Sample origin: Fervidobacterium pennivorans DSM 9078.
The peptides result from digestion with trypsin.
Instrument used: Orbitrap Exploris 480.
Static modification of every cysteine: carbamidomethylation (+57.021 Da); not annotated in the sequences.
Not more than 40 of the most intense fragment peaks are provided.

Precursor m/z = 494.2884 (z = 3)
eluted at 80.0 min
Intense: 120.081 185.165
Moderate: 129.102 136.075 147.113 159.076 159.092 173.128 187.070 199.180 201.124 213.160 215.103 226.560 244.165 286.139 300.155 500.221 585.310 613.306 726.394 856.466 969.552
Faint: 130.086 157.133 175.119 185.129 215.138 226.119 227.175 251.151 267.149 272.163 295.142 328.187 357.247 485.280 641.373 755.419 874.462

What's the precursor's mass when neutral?
Taking the proton mass 1.00728 off the m/z and then multiplying by 3 gives 1479.843 Da.

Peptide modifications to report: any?
No modifications to list.

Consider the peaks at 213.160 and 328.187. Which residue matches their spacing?
Taking the difference yields 115.027, in agreement with aspartate (D), residue mass 115.027.

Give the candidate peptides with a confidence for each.
LVDALITNFHLPK
Probability: 99%

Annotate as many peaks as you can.
120.081 (imm. F); 129.102 (y1-18); 130.086 (y1-17); 147.113 (y1); 157.133 (internal-AL-28); 159.076 (internal-DA-28); 185.129 (internal-AL); 185.165 (a2); 187.070 (internal-DA); 199.180 (internal-LI-28); 213.160 (b2); 215.103 (internal-VD); 215.138 (internal-IT); 227.175 (internal-LI); 244.165 (y2); 251.151 (internal-HL); 286.139 (internal-VDA); 300.155 (internal-DAL); 328.187 (b3); 357.247 (y3); 485.280 (y8^2); 500.221 (internal-TNFH); 641.373 (y5); 755.419 (y6); 856.466 (y7); 969.552 (y8)